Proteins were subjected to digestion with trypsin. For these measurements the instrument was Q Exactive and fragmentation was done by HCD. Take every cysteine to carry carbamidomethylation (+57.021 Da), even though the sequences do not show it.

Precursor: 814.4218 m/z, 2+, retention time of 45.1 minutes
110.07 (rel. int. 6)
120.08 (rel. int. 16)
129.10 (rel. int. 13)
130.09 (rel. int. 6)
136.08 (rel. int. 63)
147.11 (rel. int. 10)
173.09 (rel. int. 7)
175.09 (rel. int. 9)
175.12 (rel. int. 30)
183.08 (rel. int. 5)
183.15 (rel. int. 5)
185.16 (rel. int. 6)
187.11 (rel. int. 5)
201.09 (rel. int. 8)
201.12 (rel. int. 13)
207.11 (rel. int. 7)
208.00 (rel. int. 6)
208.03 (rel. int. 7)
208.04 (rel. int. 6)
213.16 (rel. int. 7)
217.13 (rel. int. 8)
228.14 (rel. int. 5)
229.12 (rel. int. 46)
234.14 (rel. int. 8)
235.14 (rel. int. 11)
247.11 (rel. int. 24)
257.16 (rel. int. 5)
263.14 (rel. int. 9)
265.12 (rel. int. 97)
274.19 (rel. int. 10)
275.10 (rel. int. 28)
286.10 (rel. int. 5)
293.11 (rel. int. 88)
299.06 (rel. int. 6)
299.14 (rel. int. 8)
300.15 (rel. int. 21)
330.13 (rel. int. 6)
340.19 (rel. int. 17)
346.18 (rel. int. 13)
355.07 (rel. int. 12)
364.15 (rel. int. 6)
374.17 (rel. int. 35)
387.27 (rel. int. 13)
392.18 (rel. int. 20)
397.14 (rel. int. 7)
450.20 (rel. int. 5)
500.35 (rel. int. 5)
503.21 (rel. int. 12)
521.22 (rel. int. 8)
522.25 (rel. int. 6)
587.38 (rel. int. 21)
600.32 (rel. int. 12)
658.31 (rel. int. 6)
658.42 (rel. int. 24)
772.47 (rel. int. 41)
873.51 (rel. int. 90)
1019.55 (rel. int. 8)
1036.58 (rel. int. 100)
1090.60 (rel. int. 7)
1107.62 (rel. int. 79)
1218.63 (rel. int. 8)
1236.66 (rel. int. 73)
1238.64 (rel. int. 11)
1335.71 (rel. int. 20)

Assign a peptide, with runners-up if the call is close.
EYVEAYTNASLLVR - 0.99

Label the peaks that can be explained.
m/z 175.12: y1
m/z 274.19: y2
m/z 387.27: y3
m/z 500.35: y4
m/z 587.38: y5
m/z 658.42: y6
m/z 772.47: y7
m/z 873.51: y8
m/z 1036.58: y9
m/z 1107.62: y10
m/z 1236.66: y11
m/z 1335.71: y12
m/z 293.11: b2
m/z 392.18: b3
m/z 521.22: b4
m/z 257.16: y2-NH3
m/z 1019.55: y9-NH3
m/z 1090.60: y10-NH3
m/z 1218.63: y11-H2O
m/z 275.10: b2-H2O
m/z 374.17: b3-H2O
m/z 503.21: b4-H2O
m/z 265.12: a2
m/z 173.09: internal EA-CO
m/z 183.08: internal EA-H2O
m/z 185.16: internal LV-CO
m/z 201.09: internal EA
m/z 201.12: internal SL
m/z 213.16: internal LV
m/z 229.12: internal VE
m/z 235.14: internal YV-CO
m/z 263.14: internal YV
m/z 300.15: internal VEA
m/z 364.15: internal EAY
m/z 450.20: internal AYTN
m/z 136.08: immonium Y